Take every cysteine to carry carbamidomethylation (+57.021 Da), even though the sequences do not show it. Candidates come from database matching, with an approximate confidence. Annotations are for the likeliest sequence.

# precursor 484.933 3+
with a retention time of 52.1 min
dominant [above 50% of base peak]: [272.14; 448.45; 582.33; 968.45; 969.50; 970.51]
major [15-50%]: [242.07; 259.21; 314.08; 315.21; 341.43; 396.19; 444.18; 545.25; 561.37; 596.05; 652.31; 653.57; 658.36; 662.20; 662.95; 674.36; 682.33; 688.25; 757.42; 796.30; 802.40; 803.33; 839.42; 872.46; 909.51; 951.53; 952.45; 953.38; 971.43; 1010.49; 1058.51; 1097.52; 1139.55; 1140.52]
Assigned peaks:
  561.37 y5
  674.36 y6 +L
  315.21 z3 +LAK
  444.18 z4 +E
  545.25 z5 +T
  658.36 z6 +L
  757.42 z7 +V
  872.46 z8 +D
  1058.51 z9 +W
  242.07 b2 +LQ
  259.21 c2 +LQ
  396.19 c3 +H
  582.33 c4 +W
  796.30 c6 +DV
  909.51 c7 +L
  1010.49 c8 +T
  1139.55 c9 +E
  314.08 y3-17
  652.31 a5
  662.20 c11^2+ or z11^2+
Call: LQHWDVLTELAK - 99%
Formula: C67H105N17O19; Theoretical neutral mass: 1451.7773 Da; Share of listed intensity explained: 41%; Bond coverage: 8 of 11; From protein: SAGA complex/NuA4 acetyltransferase complex subunit TRA1 (TRA1, P38811); Protein positions: 2740-2751; Protein's organism: Saccharomyces cerevisiae; Measured neutral mass: 1451.777 Da; Stretches of unproven order: L1-Q2, L10-K12

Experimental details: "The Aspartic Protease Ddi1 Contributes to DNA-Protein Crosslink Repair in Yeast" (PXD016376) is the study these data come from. Source organism: Saccharomyces cerevisiae. Sample details: material: chromatin fraction. Proteins were proteolysed with trypsin. Instrument: Orbitrap Fusion (fragmentation by EThcD). MS2 resolution: low (0.5 m/z tolerance).